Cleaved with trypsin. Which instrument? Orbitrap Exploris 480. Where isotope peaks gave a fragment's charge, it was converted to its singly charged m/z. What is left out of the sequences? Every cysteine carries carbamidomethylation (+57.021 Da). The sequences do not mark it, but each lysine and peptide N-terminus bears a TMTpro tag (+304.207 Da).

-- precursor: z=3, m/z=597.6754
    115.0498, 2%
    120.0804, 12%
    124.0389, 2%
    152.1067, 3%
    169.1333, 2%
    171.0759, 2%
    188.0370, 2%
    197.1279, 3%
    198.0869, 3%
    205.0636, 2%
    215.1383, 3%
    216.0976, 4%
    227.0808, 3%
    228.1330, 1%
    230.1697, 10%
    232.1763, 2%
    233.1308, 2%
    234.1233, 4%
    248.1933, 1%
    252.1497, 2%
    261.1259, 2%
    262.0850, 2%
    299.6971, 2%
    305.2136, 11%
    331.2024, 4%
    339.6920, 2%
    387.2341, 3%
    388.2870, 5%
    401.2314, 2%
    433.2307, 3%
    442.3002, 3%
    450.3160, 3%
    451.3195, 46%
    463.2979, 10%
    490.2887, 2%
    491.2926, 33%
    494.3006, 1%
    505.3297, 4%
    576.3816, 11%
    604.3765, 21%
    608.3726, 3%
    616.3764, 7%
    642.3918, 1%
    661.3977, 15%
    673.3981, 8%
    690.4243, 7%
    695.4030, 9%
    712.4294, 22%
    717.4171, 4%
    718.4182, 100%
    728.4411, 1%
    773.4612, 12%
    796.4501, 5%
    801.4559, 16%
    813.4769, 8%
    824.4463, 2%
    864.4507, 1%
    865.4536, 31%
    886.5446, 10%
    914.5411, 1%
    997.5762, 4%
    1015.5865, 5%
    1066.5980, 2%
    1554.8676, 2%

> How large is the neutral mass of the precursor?
1790.004 Da, where the mass equals 3 times (m/z − 1.00728).

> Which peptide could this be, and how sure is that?
WLGGM(ox)LTNFK [high]

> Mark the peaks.
718.4182 is b4, 451.3195 is y1, 491.2926 is b1, 865.4536 is b5, 712.4294 is y3, 604.3765 is b2, 801.4559 is b5-CH4SO, 661.3977 is b3, 120.0804 is imm. F, 305.2136 is whole tag, 576.3816 is a2, 463.2979 is a1, 695.4030 is y3-NH3, 813.4769 is y4, 690.4243 is a4, 1015.5865 is b7-CH4SO, 796.4501 is y4-NH3, 216.0976 is internal TN, 215.1383 is internal LT, 197.1279 is internal LT-H2O, 198.0869 is internal TN-H2O, 262.0850 is internal GGM(ox), 205.0636 is internal GM(ox), 233.1308 is internal M(ox)L-CO, 299.6971 is y2++, 261.1259 is internal M(ox)L, 115.0498 is internal GG, 228.1330 is internal LGG, 914.5411 is b6-CH4SO